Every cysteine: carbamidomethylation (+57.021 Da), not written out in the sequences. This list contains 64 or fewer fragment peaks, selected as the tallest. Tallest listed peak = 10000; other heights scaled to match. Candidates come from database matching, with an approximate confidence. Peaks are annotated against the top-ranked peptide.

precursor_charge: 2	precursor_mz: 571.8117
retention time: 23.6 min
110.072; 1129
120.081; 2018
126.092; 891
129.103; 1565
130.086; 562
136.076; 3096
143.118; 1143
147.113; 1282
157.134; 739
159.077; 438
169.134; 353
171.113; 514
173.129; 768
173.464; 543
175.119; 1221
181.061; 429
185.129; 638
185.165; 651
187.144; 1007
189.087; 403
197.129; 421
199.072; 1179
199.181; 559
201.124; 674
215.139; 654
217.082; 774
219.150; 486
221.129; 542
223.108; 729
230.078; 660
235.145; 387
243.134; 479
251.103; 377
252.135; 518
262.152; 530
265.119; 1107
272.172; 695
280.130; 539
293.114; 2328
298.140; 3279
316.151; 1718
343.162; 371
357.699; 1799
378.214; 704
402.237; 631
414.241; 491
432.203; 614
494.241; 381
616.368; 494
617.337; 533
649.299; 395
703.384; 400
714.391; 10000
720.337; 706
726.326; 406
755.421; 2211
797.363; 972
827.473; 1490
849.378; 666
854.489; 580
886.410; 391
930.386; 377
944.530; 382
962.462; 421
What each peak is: y7 at 714.39; b3-H2O at 298.14; y7^2 at 357.70; b3 at 316.15; y8 at 827.47; y1 at 175.12; b2-H2O at 199.07; b2 at 217.08; y6 at 617.34; y8^2 at 414.24; a2 at 189.09
Best candidate: ESVLPSNVAAR
Probability: 99%
Calculated mass: 1141.6091 Da
Mass error: -0.3 ppm
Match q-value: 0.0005
Precursor neutral mass: 1141.609 Da
Order not shown by the fragments: E1-S2, S6-A10

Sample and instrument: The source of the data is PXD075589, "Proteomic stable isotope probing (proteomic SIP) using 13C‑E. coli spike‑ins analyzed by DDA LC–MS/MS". Experimental condition: organism: mouse gut microbiome with Escherichia coli spike-in; material: feces peptides spiked with E. coli peptides; treatment: 13C-labeled E. coli peptide spike-in; dose: 2 atom% 13C. The proteins underwent trypsin digestion. Fragmentation by HCD; spectra measured on Orbitrap Fusion.